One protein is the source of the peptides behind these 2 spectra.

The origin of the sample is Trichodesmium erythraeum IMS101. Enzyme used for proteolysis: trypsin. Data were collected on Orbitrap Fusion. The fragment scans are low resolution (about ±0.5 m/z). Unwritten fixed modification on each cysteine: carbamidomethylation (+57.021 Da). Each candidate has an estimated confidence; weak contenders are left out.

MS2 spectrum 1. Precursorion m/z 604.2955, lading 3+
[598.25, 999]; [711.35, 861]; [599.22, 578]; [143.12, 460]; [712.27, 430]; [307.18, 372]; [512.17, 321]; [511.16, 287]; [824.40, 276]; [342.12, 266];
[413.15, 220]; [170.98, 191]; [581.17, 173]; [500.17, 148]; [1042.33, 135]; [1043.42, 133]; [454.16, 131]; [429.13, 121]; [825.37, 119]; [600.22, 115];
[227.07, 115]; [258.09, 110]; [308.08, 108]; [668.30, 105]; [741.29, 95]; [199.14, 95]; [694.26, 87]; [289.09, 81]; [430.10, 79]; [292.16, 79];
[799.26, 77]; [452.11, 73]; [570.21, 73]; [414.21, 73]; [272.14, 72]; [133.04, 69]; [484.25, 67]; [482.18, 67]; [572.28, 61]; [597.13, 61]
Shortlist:
  GISPEDAVSMIISGFCK - 99%
Fragment ions:
a2: 143.12
b2: 170.98
b3: 258.09
y2-H2O: 289.09
y2: 307.18
y7²⁺: 413.15
b9²⁺: 429.13
y3: 454.16
b5: 484.25
y4: 511.16
b6-H2O or y5-NH3: 581.17
y5: 598.25
y6-NH3: 694.26
y6: 711.35
y6 M+1: 712.27
y7: 824.40
y7 M+1: 825.37
y9: 1042.33

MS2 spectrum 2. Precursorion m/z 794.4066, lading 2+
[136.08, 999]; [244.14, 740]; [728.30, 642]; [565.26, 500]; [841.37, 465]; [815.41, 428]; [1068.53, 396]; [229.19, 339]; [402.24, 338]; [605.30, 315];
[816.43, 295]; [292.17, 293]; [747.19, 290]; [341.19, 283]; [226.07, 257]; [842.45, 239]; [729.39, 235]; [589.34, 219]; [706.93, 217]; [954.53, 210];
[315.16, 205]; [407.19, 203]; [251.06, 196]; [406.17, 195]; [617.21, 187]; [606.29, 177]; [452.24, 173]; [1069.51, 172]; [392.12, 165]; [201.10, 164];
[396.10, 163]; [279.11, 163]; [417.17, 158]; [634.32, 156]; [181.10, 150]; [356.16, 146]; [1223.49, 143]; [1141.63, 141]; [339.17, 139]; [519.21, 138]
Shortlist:
  IDYQNIIYYSAPK - 99%
Fragment ions:
imm. Y: 136.08
a2: 201.10
y2-H2O: 226.07
b2: 229.19
y2: 244.14
y3: 315.16
b3: 392.12
y4: 402.24
y5: 565.26
b5-NH3: 617.21
b5: 634.32
y6: 728.30
y6 M+1: 729.39
b6: 747.19
y7: 841.37
y8: 954.53
y9: 1068.53
y9 M+1: 1069.51

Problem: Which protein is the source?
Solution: Iron-regulated ABC transporter membrane component SufB (Tery_4355, Q10WM7).

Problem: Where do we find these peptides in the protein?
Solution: IDYQNIIYYSAPK (75-87), GISPEDAVSMIISGFCK (435-451).

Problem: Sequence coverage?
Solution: 6% coverage, from 30 of 478 residues.